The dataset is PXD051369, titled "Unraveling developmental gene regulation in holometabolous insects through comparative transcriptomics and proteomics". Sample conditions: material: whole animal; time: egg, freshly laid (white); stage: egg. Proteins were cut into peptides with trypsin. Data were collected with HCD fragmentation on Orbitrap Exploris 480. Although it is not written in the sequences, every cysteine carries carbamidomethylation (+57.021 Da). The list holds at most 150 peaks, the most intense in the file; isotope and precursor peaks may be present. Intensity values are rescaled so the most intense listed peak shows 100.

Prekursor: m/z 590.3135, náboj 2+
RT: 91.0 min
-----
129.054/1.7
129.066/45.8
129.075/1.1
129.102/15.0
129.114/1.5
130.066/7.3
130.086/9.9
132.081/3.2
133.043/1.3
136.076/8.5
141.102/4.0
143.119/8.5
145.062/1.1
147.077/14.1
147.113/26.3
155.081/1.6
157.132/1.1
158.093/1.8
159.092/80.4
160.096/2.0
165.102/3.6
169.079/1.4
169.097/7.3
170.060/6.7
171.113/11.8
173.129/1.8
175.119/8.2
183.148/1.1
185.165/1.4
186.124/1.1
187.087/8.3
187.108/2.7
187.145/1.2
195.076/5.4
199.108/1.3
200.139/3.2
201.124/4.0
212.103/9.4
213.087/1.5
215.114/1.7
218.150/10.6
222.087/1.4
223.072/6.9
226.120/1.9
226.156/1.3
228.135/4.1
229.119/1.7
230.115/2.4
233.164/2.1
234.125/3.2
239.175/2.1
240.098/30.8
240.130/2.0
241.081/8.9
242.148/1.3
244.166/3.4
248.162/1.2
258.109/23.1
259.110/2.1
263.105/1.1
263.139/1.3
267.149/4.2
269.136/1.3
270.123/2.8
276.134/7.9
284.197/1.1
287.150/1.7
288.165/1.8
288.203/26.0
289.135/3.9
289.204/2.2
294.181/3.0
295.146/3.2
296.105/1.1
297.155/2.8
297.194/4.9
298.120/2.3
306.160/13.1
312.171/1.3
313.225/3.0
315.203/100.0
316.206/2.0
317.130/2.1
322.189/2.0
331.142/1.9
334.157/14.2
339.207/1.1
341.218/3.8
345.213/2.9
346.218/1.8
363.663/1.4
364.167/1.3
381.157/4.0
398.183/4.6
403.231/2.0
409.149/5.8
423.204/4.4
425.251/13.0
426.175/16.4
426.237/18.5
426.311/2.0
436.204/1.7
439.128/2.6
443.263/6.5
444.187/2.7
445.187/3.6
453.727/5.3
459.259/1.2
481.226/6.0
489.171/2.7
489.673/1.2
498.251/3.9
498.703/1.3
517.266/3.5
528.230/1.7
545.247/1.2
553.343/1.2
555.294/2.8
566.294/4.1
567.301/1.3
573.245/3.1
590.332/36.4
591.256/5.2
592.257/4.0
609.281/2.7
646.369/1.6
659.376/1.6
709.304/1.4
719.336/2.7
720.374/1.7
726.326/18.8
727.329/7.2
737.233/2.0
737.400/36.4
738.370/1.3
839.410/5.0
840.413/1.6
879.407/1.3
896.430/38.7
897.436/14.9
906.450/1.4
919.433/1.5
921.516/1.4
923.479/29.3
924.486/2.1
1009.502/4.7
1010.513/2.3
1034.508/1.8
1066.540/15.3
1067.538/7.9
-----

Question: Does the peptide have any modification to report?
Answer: Negative.

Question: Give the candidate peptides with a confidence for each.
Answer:
* IGIGICYDLR | high, 99%

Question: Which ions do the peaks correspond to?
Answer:
896.430 y7
288.203 y2
726.326 y5
1066.540 y9
897.436 y7 isotope
171.113 b2
136.076 imm Y
143.119 a2
175.119 y1
1067.538 y9 isotope
727.329 y5 isotope
839.410 y6
566.294 y4
341.218 b4
313.225 a4
289.204 y2 isotope
403.231 y3
158.093 y1-NH3
840.413 y6 isotope
129.114 imm R
709.304 y5-NH3
363.663 y5++
879.407 y7-NH3
133.043 imm C(cam)
364.167 y5++ isotope
567.301 y4 isotope
284.197 b3
Likely interfering peptide: EQWFFQPAK, charge 2, m/z 590.79; its peaks: y1 147.113, y2 218.150, b2 258.109, y3 315.203, y4 443.263, b3 444.187, y5 590.332, b4 591.256, y6 737.400, y7 923.479